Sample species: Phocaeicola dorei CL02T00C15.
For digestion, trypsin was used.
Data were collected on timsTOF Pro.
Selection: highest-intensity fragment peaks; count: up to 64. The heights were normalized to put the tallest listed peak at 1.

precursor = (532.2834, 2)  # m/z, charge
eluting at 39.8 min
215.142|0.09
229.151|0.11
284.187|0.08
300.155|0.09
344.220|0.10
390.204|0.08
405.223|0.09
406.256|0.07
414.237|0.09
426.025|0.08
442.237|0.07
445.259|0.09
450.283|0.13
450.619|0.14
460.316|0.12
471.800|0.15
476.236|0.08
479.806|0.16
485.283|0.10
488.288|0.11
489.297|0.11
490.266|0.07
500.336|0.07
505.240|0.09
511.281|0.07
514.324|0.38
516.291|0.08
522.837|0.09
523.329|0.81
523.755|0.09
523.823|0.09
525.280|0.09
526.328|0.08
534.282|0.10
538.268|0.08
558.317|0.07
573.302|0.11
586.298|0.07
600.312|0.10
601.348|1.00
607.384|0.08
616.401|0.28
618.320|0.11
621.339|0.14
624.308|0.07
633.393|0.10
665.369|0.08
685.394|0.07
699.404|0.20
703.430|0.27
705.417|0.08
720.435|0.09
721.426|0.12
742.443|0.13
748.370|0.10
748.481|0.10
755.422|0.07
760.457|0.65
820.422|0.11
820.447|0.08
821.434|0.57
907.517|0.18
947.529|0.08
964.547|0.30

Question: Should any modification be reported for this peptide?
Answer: No modifications to list.

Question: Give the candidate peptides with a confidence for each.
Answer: EIGYPVMVR
Confidence: good

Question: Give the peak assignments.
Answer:
215.142 a2
300.155 b3
405.223 y3
601.348 y5
821.434 y7
Further peaks fit a co-eluting peptide: VGFGSGVIISK [z=2] - y4 460.316, b6 505.240, y6 616.401, y7 703.430, y8 760.457, y10 964.547